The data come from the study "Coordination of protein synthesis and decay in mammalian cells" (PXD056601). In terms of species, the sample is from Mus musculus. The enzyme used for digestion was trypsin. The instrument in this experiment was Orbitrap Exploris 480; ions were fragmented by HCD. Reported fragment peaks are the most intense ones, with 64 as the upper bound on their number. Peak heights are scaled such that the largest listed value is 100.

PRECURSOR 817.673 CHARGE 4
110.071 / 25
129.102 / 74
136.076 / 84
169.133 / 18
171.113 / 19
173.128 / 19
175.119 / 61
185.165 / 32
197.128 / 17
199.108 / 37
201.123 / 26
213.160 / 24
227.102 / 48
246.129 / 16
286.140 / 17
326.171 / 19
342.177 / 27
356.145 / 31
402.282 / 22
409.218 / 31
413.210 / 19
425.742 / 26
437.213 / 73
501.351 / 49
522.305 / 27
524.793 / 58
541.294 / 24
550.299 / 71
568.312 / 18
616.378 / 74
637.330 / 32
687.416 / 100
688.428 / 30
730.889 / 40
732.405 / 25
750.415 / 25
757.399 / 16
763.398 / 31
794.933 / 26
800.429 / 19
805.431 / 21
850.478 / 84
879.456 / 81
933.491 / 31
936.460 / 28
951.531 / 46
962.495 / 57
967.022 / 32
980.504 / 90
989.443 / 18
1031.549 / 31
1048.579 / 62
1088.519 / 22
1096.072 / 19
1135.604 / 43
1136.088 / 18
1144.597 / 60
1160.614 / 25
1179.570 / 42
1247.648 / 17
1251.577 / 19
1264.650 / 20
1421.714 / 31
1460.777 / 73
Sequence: VEAHISLETPEEGTSVKPVESPTYADVVKR
Probability correct: 99%
Competing matches: -
Calculated monoisotopic mass: 3266.6671 Da; Bond coverage: 21 of 29; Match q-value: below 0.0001; Neutral mass: 3266.663 Da; Residues the ladder does not order: V1-H4, G13-V16, P18-V19, V28-K29
Peak annotations: 175.119 (y1), 402.282 (y3), 501.351 (y4), 616.378 (y5), 687.416 (y6), 850.478 (y7), 425.742 (y7++), 951.531 (y8), 1048.579 (y9), 524.793 (y9++), 1135.604 (y10), 568.312 (y10++), 1264.650 (y11), 1460.777 (y13), 730.889 (y13++), 794.933 (y14++), 967.022 (y18++), 1031.549 (y19++), 1096.072 (y20++), 1144.597 (y21++), 763.398 (y21+++), 437.213 (b4), 550.299 (b5), 637.330 (b6), 750.415 (b7), 879.456 (b8), 980.504 (b9), 1136.088 (y21-NH3++), 732.405 (b7-H2O), 962.495 (b9-H2O), 201.123 (a2), 409.218 (a4), 522.305 (a5), 169.133 (internal-PV-CO), 171.113 (internal-TP-CO), 197.128 (internal-PV), 199.108 (internal-TP), 227.102 (internal-PE), 286.140 (internal-SPT), 326.171 (internal-PVE), 356.145 (internal-PEE), 110.071 (H immonium), 136.076 (Y immonium)